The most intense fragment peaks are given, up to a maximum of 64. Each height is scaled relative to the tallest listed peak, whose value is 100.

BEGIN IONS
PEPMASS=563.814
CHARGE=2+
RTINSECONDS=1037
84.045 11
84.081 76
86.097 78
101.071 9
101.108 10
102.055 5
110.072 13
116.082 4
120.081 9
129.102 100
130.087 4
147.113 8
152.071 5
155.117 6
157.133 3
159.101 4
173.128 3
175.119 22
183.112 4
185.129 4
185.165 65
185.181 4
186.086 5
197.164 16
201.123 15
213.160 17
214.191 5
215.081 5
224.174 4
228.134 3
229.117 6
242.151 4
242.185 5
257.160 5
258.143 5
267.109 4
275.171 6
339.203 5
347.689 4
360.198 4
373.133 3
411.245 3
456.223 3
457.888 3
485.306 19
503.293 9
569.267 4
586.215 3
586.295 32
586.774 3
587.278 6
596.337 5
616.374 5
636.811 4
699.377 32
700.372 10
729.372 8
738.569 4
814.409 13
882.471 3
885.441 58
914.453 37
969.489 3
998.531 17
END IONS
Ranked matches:
1) KIADLPENAR (99%)
Molecular formula: C48H83N15O16
Bonds covered: 7 of 9
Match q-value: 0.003
From protein: Adenylosuccinate synthetase (purA, E6MJV0)
Position in protein: 400-409
Neutral mass: 1125.613 Da
Explained peaks:
- 84.05: immonium E-H2O
- 84.08: immonium K-NH3
- 86.10: immonium L/I
- 101.11: a1
- 102.06: immonium E
- 175.12: y1
- 214.19: a2
- 224.17: b2-H2O
- 242.19: b2
- 360.20: y3
- 569.27: y5-NH3
- 586.30: y5
- 699.38: y6
- 814.41: y7
- 885.44: y8
- 998.53: y9

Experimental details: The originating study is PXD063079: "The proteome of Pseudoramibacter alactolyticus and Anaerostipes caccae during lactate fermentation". The study's record names Anaerostipes caccae and Pseudoramibacter alactolyticus. Conditions of this sample: material: cells; time: mid-exponential phase. The sample was digested using trypsin. Precursors were fragmented using HCD; instrument: Q Exactive.